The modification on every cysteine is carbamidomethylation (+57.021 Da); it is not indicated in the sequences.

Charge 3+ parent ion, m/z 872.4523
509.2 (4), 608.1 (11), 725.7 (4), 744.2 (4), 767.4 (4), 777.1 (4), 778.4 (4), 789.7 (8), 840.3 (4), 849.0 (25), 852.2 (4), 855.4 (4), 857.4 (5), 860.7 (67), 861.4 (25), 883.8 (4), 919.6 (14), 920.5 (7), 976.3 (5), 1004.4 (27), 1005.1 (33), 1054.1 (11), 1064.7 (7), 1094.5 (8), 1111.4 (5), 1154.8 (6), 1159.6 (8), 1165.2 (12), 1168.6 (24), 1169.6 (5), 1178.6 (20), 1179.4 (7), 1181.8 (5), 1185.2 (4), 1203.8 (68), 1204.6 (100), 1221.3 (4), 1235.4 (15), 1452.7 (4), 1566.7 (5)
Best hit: AHAS(fo)NVGIASNLESAAGFLMEKEIK, good
Modified residues: formylation on S4
Molecular formula: C113H183N31O38S
Theoretical neutral mass: 2614.3061 Da
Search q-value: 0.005
Protein's organism: Trichococcus patagoniensis
Observed mass: 2614.335 Da
Fragment assignments:
509.2 4 b5
608.1 11 b6
725.7 4 b15++
744.2 4 unknown
767.4 4 unknown
777.1 4 y6
778.4 4 unknown
789.7 8 b17++
840.3 4 y15++
849.0 25 b9 or y24+++
852.2 4 unknown
855.4 4 unknown
857.4 5 unknown
860.7 67 unknown
861.4 25 unknown
883.8 4 y16++
919.6 14 y17++ or b19++
920.5 7 unknown
976.3 5 unknown
1004.4 27 y19++
1005.1 33 unknown
1054.1 11 y20++
1064.7 7 unknown
1094.5 8 y9
1111.4 5 unknown
1154.8 6 unknown
1159.6 8 unknown
1165.2 12 y10
1168.6 24 y22++
1169.6 5 unknown
1178.6 20 b23++
1179.4 7 unknown
1181.8 5 unknown
1185.2 4 unknown
1203.8 68 y23++
1204.6 100 unknown
1221.3 4 unknown
1235.4 15 b24++
1452.7 4 y13
1566.7 5 unknown

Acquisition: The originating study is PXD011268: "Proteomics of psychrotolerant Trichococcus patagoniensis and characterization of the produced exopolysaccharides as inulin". The biological source of the sample is Trichococcus patagoniensis. The sample: strain: DSM 18806T; material: cells; treatment: growth at 0 °C; extract: French press lysate, in-gel tryptic digest; fraction: gel slice c. Protein cleavage by trypsin. The instrument in this experiment was LTQ Orbitrap; ions were fragmented by CID. Fragment masses are of low resolution, good to about 0.5 m/z.